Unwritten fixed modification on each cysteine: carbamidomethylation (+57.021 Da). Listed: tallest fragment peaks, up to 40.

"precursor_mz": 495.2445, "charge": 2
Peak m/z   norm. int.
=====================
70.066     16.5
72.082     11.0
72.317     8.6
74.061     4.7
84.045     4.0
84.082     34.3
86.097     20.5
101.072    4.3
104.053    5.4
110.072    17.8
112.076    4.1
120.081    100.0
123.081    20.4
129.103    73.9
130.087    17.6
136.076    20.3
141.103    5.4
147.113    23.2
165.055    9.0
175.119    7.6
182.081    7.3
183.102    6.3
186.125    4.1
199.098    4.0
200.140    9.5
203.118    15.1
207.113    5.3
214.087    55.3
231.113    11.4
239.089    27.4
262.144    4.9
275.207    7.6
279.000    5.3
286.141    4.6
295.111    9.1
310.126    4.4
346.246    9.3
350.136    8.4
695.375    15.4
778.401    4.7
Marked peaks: 120.081 Imm-F | 129.103 y1-H2O+ | 84.082 Imm-K-NH3 | 147.113 y1+ | 130.087 y1-NH3+ | 695.375 y6+ | 231.113 b2-CH4SO+ | 346.246 y3+ | 295.111 b2+ | 350.136 int. SFD | 275.207 y2+ | 104.053 Imm-M
Shortlist:
* FM[+15.9949]SFDAKK [0.99]
Matched intensity: 50%
Bond coverage: 4 of 7
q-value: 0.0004
Species: Nitrospira moscoviensis
Order not shown by the fragments: F1-M2, S3-D5

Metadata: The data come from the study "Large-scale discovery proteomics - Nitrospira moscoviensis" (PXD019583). Species: Nitrospira moscoviensis. Enzymatic digestion was performed using trypsin. Measurements were performed with Q Exactive as the instrument.